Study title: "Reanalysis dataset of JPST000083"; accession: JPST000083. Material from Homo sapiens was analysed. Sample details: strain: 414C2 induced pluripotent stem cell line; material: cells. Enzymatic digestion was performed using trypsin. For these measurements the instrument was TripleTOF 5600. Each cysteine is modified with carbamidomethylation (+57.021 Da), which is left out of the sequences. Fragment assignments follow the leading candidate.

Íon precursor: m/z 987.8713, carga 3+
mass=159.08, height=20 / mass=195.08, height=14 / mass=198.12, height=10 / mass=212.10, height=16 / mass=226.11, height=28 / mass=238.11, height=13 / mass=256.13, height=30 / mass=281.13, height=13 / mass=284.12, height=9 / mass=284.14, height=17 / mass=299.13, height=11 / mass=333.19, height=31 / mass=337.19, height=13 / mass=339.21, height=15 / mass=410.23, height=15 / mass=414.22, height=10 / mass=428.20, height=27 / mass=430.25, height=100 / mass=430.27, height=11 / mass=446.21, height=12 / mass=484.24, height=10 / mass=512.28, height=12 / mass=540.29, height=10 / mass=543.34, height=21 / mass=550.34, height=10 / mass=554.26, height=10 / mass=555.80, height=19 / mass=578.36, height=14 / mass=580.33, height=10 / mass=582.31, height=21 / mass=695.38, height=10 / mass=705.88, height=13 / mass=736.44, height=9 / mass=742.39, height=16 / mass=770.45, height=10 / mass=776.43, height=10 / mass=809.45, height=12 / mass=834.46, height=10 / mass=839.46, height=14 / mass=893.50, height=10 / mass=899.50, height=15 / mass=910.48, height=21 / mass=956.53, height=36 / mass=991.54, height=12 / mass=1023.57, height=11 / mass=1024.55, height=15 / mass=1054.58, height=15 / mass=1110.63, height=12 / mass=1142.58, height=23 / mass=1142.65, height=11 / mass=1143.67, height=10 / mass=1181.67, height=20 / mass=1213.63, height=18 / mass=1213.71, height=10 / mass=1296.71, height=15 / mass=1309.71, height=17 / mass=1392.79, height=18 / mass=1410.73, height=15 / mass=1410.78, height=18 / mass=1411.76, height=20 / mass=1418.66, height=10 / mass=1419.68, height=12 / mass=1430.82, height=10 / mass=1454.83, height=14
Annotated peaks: 333.19 y2, 430.25 y3, 543.34 y4, 770.45 y7, 899.50 y8, 956.53 y9, 776.43 y15²⁺, 1110.63 y23²⁺, 212.10 b2, 299.13 b3, 742.39 b7, 910.48 b9, 1023.57 b10, 512.28 b10²⁺, 555.80 b11²⁺, 1309.71 b14, 1410.73 b15, 705.88 b15²⁺, 195.08 b2-NH3, 281.13 b3-H2O, 428.20 b4-H2O, 582.31 b12-H2O²⁺, 159.08 internal SA, 337.19 internal PAPA
Likeliest peptide: NPSFKPAPALSAAGTPQLASVGEGAVIPWK
Confidence: very likely, 90%
Chemical formula: C136H213N35O39; Monoisotopic mass: 2960.5760 Da; Mass error: +5.4 ppm; Explained intensity: 48%; Bonds covered: 14 of 29; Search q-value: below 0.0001; Protein: Vertnin (VRTN, Q9H8Y1); Location: 447-476; Precursor neutral mass: 2960.592 Da